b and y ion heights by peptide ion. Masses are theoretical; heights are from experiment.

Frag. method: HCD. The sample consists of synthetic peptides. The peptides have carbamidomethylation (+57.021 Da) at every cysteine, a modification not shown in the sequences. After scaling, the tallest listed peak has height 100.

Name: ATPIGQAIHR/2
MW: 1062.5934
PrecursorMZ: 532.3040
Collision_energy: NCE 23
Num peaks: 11
173.092 4 b2
175.119 2 y1
312.178 1 y2
383.229 1 b4
446.262 100 y8++
496.299 1 y4
496.785 3 y9++
624.358 2 y5
681.379 8 y6
794.463 1 y7
891.516 10 y8

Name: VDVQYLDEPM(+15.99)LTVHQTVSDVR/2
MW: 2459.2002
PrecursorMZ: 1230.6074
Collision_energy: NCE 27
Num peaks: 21
175.119 17 y1
274.187 100 y2
442.230 25 b4
476.246 25 y4
605.293 33 b5
676.362 25 y6
718.377 25 b6
749.888 17 y13++
804.421 25 y7
814.409 17 y14++
833.404 25 b7
941.480 50 y8
962.447 17 b8
1009.996 17 y17++
1040.548 25 y9
1074.026 8 y18++
1123.560 33 y19++
1141.596 17 y10
1498.768 58 y13
1627.811 25 y14
1742.838 17 y15

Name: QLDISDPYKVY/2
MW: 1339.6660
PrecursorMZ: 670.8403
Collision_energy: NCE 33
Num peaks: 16
182.081 60 y1
242.150 38 b2
281.150 43 y2
335.184 5 y5++
357.177 46 b3
409.245 52 y3
557.293 10 b5
572.308 8 y4
669.361 100 y5
672.320 22 b6
784.388 15 y6
871.420 46 y7
932.436 15 b8
984.504 11 y8
1099.531 39 y9
1212.615 5 y10

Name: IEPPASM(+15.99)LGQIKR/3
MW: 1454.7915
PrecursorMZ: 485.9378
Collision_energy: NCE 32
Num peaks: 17
175.119 12 y1
243.134 22 b2
301.193 3 y5++
303.214 4 y2
357.735 1 y6++
416.298 6 y3
474.768 8 y8++
510.287 9 y9++
544.357 5 y4
558.813 72 y10++
601.378 13 y5
607.340 100 y11++
714.462 6 y6
861.497 2 y7
948.530 5 y8
1019.567 3 y9
1116.619 4 y10

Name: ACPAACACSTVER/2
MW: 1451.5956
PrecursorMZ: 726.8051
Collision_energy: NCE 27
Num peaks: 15
175.119 1 y1
232.075 15 b2
329.128 2 b3
400.165 4 b4
471.202 4 b5
591.310 2 y5
611.271 100 y11++
631.233 2 b6
691.286 5 y12++
751.340 5 y6
822.377 7 y7
982.408 14 y8
1053.445 12 y9
1124.482 5 y10
1221.535 37 y11

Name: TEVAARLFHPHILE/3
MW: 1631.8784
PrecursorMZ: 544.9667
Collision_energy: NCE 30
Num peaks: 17
148.060 17 y1
231.098 64 b2
261.145 18 y2
330.166 4 b3
374.229 2 y3
513.280 7 b9++
608.340 28 y5
616.849 23 y10++
630.336 46 b11++
652.367 38 y11++
686.878 31 b12++
701.901 100 y12++
743.420 10 b13++
745.399 3 y6
766.423 18 y13++
888.494 6 b8
1025.553 10 b9

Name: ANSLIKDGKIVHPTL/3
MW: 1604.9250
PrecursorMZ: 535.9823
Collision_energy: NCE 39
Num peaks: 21
132.102 15 y1
186.087 54 b2
233.150 44 y2
273.119 27 b3
330.202 100 y3
386.203 8 b4
400.219 1 b8++
432.769 4 y8++
467.261 19 y4
499.287 2 b5
554.330 13 y10++
566.330 9 y5
610.872 7 y11++
638.872 3 b12++
667.414 3 y12++
679.414 12 y6
710.930 3 y13++
807.509 2 y7
864.530 9 y8
979.557 14 y9
1107.652 11 y10

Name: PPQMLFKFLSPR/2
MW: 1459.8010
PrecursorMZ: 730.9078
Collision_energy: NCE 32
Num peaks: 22
175.119 7 y1
195.113 4 b2
272.172 8 y2
323.171 11 b3
359.204 8 y3
454.212 11 b4
472.288 6 y4
567.296 10 b5
569.826 4 y9++
619.356 17 y5
633.855 13 y10++
682.381 100 y11++
714.364 5 b6
747.451 17 y6
842.459 3 b7
894.520 25 y7
1007.604 18 y8
1102.612 2 b9
1138.644 22 y9
1189.644 2 b10
1266.703 11 y10
1363.755 11 y11

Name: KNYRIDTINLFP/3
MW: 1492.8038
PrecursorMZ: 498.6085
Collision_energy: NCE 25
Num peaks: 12
116.071 69 y1
263.139 6 y2
446.238 2 b7++
502.780 4 b8++
559.801 58 b9++
562.310 2 b4
603.350 2 y5
616.343 100 b10++
689.878 26 b11++
1004.552 1 b8
1118.595 4 b9
1231.679 3 b10

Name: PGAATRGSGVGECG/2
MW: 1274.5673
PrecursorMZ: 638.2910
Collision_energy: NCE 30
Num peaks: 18
155.081 13 b2
226.119 12 b3
236.070 100 y2
297.156 4 b4
365.113 7 y3
422.134 8 y4
520.760 13 b12++
554.305 8 b6
578.224 5 y6
600.775 12 b13++
698.358 5 b8
755.379 12 b9
854.448 48 b10
911.469 24 b11
979.426 12 y10
1040.512 81 b12
1050.463 13 y11
1121.500 14 y12

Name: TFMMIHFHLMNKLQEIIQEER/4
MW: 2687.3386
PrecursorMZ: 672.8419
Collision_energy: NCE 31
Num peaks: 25
175.119 40 y1
249.123 73 b2
304.162 27 y2
380.164 9 b3
433.204 14 y3
561.263 39 y4
594.317 10 y14+++
643.359 18 y10++
674.347 62 y5
689.026 30 y16+++
700.381 12 y11++
726.721 29 y17+++
765.901 19 y12++
770.401 58 y18+++
787.431 44 y6
814.081 100 y19+++
822.443 27 y13++
886.943 12 b14++
890.972 38 y14++
916.473 61 y7
964.507 32 y15++
1033.036 17 y16++
1044.532 58 y8
1157.616 32 y9
1399.754 9 y11